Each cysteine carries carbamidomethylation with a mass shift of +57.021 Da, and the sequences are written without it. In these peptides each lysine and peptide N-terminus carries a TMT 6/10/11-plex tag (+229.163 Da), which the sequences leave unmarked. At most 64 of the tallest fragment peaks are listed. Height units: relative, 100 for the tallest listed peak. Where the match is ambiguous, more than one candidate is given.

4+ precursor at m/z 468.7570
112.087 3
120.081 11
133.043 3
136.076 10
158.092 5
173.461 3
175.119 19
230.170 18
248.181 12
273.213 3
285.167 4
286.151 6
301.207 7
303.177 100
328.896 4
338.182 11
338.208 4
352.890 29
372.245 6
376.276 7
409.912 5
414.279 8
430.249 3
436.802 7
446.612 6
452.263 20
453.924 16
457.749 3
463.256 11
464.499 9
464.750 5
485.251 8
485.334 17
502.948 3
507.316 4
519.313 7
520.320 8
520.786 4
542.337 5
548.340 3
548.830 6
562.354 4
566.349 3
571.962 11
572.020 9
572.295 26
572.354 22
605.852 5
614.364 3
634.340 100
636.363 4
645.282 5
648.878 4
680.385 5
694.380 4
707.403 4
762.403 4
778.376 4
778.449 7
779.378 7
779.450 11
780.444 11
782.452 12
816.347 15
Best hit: KTRPDGNCFYR
Estimated probability: 90%
Close rivals: none close
Chemical formula: C76[13C]8H132N22[15N]2O22S
Calculated monoisotopic mass: 1870.9878 Da
Explained intensity: 29%
Backbone bonds with an ion: 5 of 10
From protein: Ubiquitin thioesterase OTUB1 (OTUB1, Q96FW1)
Measured neutral mass: 1870.999 Da
Residues whose order the peaks leave open: K1-D5, G6-N7
Peak identities: 175.119 [y1] | 338.182 [y2] | 485.251 [y3] | 645.282 [y4] | 816.347 [y6] | 352.890 [b5+++] | 614.364 [b7++] | 409.912 [b7+++] | 694.380 [b8++] | 463.256 [b8+++] | 158.092 [y1-NH3] | 414.279 [b3-NH3++] | 520.320 [b5-NH3++] | 548.340 [b6-H2O++] | 548.830 [b6-NH3++] | 605.852 [b7-NH3++] | 464.499 [parent-NH3++++] | 112.087 [R-NH3 immonium] | 120.081 [F immonium] | 133.043 [C(cam) immonium] | 136.076 [Y immonium] | 230.170 [tag ion] | 464.750 [parent-NH3++++ iso1]

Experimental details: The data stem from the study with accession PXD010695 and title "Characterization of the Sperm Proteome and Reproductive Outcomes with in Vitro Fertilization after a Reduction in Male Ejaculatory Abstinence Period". Material from Homo sapiens was analysed. Protease used: trypsin. Instrument used: Orbitrap Fusion. Fragmentation used: HCD.